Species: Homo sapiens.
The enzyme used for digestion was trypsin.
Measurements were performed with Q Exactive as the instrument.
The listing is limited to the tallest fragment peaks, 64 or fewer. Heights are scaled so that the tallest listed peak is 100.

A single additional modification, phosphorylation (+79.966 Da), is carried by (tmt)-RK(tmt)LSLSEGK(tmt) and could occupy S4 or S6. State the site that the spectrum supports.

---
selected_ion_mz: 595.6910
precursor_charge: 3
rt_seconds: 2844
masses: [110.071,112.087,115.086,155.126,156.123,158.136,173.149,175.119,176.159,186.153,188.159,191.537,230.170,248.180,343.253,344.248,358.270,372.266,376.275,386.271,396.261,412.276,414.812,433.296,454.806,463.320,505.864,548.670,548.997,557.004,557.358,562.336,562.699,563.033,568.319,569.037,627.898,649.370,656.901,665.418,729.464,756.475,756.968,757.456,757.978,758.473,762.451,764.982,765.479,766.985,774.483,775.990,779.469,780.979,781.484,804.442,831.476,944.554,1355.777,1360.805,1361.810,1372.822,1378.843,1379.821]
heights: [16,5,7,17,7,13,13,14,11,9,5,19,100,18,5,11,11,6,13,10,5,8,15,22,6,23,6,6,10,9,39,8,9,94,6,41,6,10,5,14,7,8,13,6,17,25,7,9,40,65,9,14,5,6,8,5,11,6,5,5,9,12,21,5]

Judged by y4 at 649.370 and y5 at 762.451, the fit is to S4 and not to S6. The modification resides on S4; written in full, (tmt)-RK(tmt)LS(ph)LSEGK(tmt).

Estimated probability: 99%
Assignments: 112.087 -> immonium R-NH3, 230.170 -> cleaved tag, 372.266 -> b2²⁺, 376.275 -> y1, 386.271 -> b1, 433.296 -> y2, 463.320 -> b4-H3PO4²⁺, 562.336 -> y3, 563.033 -> precursor-H3PO4³⁺, 627.898 -> b7-H3PO4²⁺, 649.370 -> y4, 762.451 -> y5, 831.476 -> y6-H3PO4, 944.554 -> y7-H3PO4